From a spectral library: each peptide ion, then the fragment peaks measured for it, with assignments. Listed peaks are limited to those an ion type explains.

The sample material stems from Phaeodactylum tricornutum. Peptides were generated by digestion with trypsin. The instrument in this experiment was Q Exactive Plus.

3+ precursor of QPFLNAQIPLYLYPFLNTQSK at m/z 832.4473
183.149 ... 41 internal IP-CO
211.143 ... 41 internal IP
217.133 ... 13 internal PF-CO
228.134 ... 7 internal LN
233.164 ... 32 internal FL-CO
242.149 ... 10 internal QI
245.128 ... 16 internal PF
261.159 ... 19 internal FL
374.205 ... 23 internal PLY
463.248 ... 7 y4
467.753 ... 21 y8²⁺
472.258 ... 7 internal PFLN
487.293 ... 10 internal IPLY
577.291 ... 18 y5
654.324 ... 25 b6-NH3
671.349 ... 14 b6
690.378 ... 19 y6
782.386 ... 18 b7-NH3
799.407 ... 19 b7
837.441 ... 14 y7
894.483 ... 7 b8-H2O
895.462 ... 36 b8-NH3
912.487 ... 41 b8
934.498 ... 100 y8
1097.561 ... 30 y9
1122.627 ... 18 b10
Conf.: 0.99

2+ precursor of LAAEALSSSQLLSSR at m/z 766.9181
143.081 ... 11 internal AA
157.133 ... 22 a2
173.091 ... 12 internal AE-CO
173.128 ... 10 internal LS-CO
175.118 ... 37 y1
185.128 ... 46 b2
201.086 ... 32 internal AE
201.123 ... 12 internal LS
256.164 ... 24 b3
262.150 ... 9 y2
272.123 ... 43 internal AAE
343.159 ... 25 internal AAEA
349.182 ... 27 y3
357.212 ... 10 a4
385.207 ... 17 b4
428.251 ... 9 a5
456.242 ... 20 b5
462.267 ... 13 y4
790.440 ... 20 y7
877.469 ... 39 y8
964.502 ... 100 y9
1077.585 ... 55 y10
1148.623 ... 36 y11
1277.665 ... 16 y12
1348.702 ... 13 y13
Conf.: 0.99

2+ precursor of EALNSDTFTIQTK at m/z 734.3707
102.055 ... 23 a1
120.080 ... 24 Imm-F
129.102 ... 40 y1-H2O
130.086 ... 14 y1-NH3
147.112 ... 23 y1
173.091 ... 60 a2
183.076 ... 35 b2-H2O
185.055 ... 18 internal SD-H2O
200.138 ... 17 internal LN-CO
201.086 ... 100 b2
202.081 ... 19 internal NS
203.065 ... 19 internal SD
228.133 ... 42 internal LN
248.159 ... 34 y2
296.159 ... 17 b3-H2O
358.207 ... 31 y3-H2O
359.190 ... 36 y3-NH3
376.217 ... 42 y3
489.300 ... 33 y4
590.348 ... 37 y5
737.416 ... 33 y6
838.461 ... 34 y7
953.490 ... 24 y8
1040.521 ... 42 y9
1137.541 ... 14 y10-NH3
1154.566 ... 35 y10
Conf.: 0.99

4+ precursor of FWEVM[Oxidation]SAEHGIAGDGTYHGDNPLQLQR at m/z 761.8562
306.159 ... 100 a2
316.128 ... 17 internal WE
334.154 ... 64 b2
416.260 ... 15 y3
463.195 ... 21 b3
544.317 ... 17 y4
589.304 ... 48 y10²⁺
721.358 ... 13 y12²⁺
749.871 ... 26 y13²⁺
754.456 ... 43 y6
779.366 ... 33 y22³⁺
807.377 ... 17 y14²⁺
835.891 ... 15 y15²⁺
861.406 ... 17 y24³⁺
868.498 ... 49 y7
871.412 ... 34 y16²⁺
904.418 ... 21 y25³⁺
956.467 ... 39 y18²⁺
983.521 ... 19 y8
1025.000 ... 21 y19²⁺
1040.545 ... 88 y9
1168.544 ... 13 y22²⁺
1177.605 ... 34 y10
Conf.: 0.99